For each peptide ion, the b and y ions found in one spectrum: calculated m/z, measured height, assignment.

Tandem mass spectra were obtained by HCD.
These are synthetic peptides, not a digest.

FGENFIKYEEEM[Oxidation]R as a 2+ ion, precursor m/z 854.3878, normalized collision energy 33
175.119	309	y1
205.097	476	b2
322.154	333	y2
334.140	380	b3
448.183	666	b4
451.197	166	y3
500.724	95	y7^2
557.266	71	y8^2
580.240	214	y4
595.251	738	b5
630.800	71	y9^2
687.822	190	y10^2
708.335	214	b6
709.282	380	y5
752.343	71	y11^2
780.854	166	y12^2
836.430	48	b7
872.345	951	y6
999.493	95	b8
1000.440	999	y7
1113.525	452	y8
1128.536	71	b9
1257.579	48	b10
1260.593	119	y9
1374.636	48	y10
1386.621	71	b11

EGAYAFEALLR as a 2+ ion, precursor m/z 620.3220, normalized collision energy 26
175.119	100	y1
187.071	140	b2
258.108	320	b3
288.203	120	y2
374.721	30	y6^2
401.287	110	y3
410.240	10	y7^2
421.172	80	b4
472.324	250	y4
491.771	100	y8^2
492.209	90	b5
527.290	20	y9^2
601.367	440	y5
639.277	20	b6
748.435	999	y6
768.320	10	b7
819.472	759	y7
982.536	270	y8
1053.573	40	y9
1110.594	20	y10

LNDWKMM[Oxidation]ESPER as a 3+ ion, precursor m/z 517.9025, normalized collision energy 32
175.119	629	y1
228.134	360	b2
304.162	60	y2
343.161	130	b3
382.666	30	y6^2
401.214	819	y3
448.186	60	y7^2
488.246	579	y4
512.234	999	y8^2
529.241	30	b4
605.273	879	y9^2
617.289	410	y5
662.787	819	y10^2
719.808	939	y11^2
764.324	440	y6
895.365	909	y7
935.411	40	b7
1023.460	190	y8

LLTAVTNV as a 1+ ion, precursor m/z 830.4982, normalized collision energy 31
227.175	777	b2
232.129	407	y2
328.223	906	b3
333.177	500	y3
399.260	999	b4
432.245	111	y4
498.329	537	b5
599.376	204	b6
604.330	37	y6
713.419	74	b7

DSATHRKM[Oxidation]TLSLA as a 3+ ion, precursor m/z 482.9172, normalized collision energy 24
203.066	50	b2
203.139	90	y2
512.210	10	b5
536.800	10	y9^2
579.290	60	b10^2
587.324	50	y10^2
622.806	729	b11^2
666.359	30	y12^2
679.348	999	b12^2

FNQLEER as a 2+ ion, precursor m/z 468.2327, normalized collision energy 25
175.119	110	y1
262.119	490	b2
304.162	280	y2
337.677	70	y5^2
390.177	210	b3
394.698	130	y6^2
433.204	639	y3
503.261	40	b4
546.288	719	y4
632.304	10	b5
674.347	999	y5
788.390	380	y6

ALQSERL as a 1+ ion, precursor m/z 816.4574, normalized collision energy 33
185.128	416	b2
288.203	999	y2
313.187	833	b3
400.219	500	b4
417.246	250	y3
504.278	250	y4
632.336	83	y5
685.363	833	b6

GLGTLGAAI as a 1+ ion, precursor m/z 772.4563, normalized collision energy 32
171.113	471	b2
203.139	358	y2
228.134	283	b3
329.182	999	b4
331.198	226	y4
442.266	170	b5
444.282	471	y5
570.325	264	b7
641.362	283	b8

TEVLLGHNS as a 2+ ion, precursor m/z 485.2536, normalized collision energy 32
220.093	30	y2
231.098	999	b2
330.166	250	b3
357.152	220	y3
414.173	310	y4
443.250	30	b4
527.257	300	y5
640.341	320	y6
739.410	300	y7
868.452	20	y8

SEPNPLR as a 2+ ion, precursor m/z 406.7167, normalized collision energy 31
175.119	100	y1
217.082	180	b2
288.203	10	y2
298.679	490	y5^2
385.256	559	y3
499.299	230	y4
596.352	999	y5

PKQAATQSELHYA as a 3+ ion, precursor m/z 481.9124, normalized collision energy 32
213.129	60	b4^2
226.155	290	b2
248.648	70	b5^2
253.118	470	y2
299.171	150	b6^2
354.214	210	b3
360.172	30	y6^2
363.201	120	b7^2
390.177	869	y3
425.251	260	b4
474.725	60	y8^2
496.288	370	b5
503.261	400	y4
527.780	40	b10^2
596.309	70	b11^2
597.336	260	b6
632.304	280	y5
719.336	999	y6
725.394	60	b7
847.394	80	y7
948.442	60	y8
1054.553	60	b10